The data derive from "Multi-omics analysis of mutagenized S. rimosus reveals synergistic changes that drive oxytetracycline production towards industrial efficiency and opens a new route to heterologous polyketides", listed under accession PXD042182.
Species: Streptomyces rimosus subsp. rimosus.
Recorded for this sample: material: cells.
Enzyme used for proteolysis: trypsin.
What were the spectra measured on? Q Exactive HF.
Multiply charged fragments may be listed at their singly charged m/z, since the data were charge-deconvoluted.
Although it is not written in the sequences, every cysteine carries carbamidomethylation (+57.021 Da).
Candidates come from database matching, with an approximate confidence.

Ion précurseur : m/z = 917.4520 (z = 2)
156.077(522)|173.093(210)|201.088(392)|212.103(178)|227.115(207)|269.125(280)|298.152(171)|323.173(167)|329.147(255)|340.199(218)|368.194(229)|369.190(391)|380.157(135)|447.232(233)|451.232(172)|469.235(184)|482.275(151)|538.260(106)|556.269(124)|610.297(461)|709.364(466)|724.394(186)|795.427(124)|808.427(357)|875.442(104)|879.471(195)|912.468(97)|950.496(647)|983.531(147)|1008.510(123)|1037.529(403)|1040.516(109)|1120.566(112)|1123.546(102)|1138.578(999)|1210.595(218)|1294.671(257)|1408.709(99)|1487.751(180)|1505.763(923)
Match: VEYYRAPGGAFTPYSR
Match probability: 0.60
Could also be: something unlisted (0.40)
Neutral mass: 1832.889 Da
Ion assignments: y11 = 1123.55; y9-H2O++ = 469.24